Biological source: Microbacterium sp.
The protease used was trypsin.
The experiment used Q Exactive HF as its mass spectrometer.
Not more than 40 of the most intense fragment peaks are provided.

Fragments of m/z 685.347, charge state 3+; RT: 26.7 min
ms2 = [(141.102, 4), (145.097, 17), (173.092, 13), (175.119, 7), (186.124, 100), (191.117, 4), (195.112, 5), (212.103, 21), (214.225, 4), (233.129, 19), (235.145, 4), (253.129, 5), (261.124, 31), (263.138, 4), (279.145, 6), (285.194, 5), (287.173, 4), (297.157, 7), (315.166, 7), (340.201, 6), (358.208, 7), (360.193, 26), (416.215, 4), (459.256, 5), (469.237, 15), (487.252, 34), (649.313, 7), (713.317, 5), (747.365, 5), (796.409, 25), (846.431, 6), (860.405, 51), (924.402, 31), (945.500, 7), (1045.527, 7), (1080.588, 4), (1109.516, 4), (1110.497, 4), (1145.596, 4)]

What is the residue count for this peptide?
18 residues long.

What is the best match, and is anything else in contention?
ATGKEPYVVGKPNPM[Oxidation]M[Oxidation]FR - 99%

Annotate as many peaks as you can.
y7-CH4SO+ (860.405) | b5+ (487.252) | y7+ (924.402) | internal PYV (360.193) | b3-H2O+ (212.103) | a2+ (145.097) | b5-H2O+ (469.237) | b2+ (173.092) | y5-CH4SO+ (649.313) | y1+ (175.119) | b9+ (945.500) | y9-CH4SO+ (1045.527) | internal GKE-H2O (297.157) | internal GKE (315.166) | b4+ (358.208) | b8+ (846.431) | b4-H2O+ (340.201) | b7+ (747.365) | y5+ (713.317) | internal VGK (285.194) | a5+ (459.256) | internal TGK (287.173) | y9+ (1109.516) | internal TGKE (416.215)

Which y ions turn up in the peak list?
y1, y5, y7 and y9.